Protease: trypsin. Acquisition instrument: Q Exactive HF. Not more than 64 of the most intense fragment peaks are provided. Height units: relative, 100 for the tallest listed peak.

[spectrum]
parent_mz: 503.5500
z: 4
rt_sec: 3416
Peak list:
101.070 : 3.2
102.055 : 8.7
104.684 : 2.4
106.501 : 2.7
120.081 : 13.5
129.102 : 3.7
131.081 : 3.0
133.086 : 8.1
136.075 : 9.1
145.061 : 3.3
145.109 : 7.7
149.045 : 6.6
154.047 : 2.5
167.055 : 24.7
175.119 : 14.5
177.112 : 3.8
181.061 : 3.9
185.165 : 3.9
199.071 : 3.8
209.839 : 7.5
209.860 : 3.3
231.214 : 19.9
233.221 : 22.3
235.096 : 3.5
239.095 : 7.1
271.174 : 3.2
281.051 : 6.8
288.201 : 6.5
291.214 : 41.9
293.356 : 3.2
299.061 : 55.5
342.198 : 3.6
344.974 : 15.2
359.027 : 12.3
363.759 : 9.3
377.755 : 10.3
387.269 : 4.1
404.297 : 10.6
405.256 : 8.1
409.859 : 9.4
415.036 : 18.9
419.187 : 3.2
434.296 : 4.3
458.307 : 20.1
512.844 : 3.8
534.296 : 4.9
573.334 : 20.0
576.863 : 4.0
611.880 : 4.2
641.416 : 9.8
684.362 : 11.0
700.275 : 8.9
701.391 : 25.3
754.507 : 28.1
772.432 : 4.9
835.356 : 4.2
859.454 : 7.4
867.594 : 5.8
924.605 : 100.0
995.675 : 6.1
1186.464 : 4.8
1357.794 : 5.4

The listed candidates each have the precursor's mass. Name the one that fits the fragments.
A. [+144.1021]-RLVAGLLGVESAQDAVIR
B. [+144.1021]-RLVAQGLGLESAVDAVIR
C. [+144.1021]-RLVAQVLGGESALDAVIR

The answer is A. Matched b and y ion counts: 15 for A, 5 for B and 6 for C.

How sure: 0.99
Fragment ions:
mz,ion
101.070,Q immonium
102.055,E immonium
145.109,cleaved tag
175.119,y1
271.174,y2-NH3
288.201,y2
342.198,y6-H2O++
377.755,b6++
387.269,y3
434.296,b7++
458.307,y4
573.334,y5
576.863,b10++
641.416,b5
684.362,y6-NH3
701.391,y6
754.507,b6
772.432,y7
859.454,y8
867.594,b7
924.605,b8